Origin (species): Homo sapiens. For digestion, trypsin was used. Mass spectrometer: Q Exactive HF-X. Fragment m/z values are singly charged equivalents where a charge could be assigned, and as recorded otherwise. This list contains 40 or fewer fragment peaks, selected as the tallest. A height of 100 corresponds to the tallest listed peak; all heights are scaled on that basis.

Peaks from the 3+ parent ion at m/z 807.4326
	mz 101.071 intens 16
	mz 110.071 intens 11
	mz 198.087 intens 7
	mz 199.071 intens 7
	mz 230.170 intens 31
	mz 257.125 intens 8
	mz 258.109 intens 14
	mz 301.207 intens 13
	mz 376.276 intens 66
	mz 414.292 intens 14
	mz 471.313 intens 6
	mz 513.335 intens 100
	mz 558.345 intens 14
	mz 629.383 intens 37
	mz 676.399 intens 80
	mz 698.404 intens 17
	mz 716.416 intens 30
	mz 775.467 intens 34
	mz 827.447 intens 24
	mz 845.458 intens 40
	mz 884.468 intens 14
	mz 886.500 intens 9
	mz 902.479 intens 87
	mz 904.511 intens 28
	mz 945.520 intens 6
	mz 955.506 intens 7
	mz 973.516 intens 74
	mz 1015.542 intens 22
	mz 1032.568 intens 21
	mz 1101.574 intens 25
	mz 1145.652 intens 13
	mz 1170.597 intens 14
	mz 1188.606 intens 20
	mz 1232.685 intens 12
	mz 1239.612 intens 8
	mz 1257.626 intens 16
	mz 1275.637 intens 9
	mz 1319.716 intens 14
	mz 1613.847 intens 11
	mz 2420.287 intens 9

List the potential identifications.
(+229.16)-AIGSASEGAQSSLQEVYHK(+229.16) (99%)

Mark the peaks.
m/z 101.071: imm Q
m/z 110.071: imm H
m/z 230.170: tag ion
m/z 257.125: int(GAQ)
m/z 258.109: int(QE)
m/z 301.207: b1
m/z 376.276: y1
m/z 414.292: b2
m/z 471.313: b3
m/z 513.335: y2
m/z 558.345: b4
m/z 629.383: b5
m/z 676.399: y3
m/z 698.404: b6-H2O
m/z 716.416: b6
m/z 775.467: y4
m/z 827.447: b7-H2O
m/z 845.458: b7
m/z 884.468: b8-H2O
m/z 886.500: y5-H2O
m/z 902.479: b8
m/z 904.511: y5
m/z 945.520: a9
m/z 955.506: b9-H2O
m/z 973.516: b9
m/z 1015.542: y6-NH3
m/z 1032.568: y6
m/z 1101.574: b10
m/z 1145.652: y7
m/z 1170.597: b11-H2O
m/z 1188.606: b11
m/z 1232.685: y8
m/z 1257.626: b12-H2O
m/z 1275.637: b12
m/z 1319.716: y9
m/z 2420.287: p

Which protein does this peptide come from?
Proteasome subunit alpha type-5 (PSMA5, P28066), residues 169 to 187.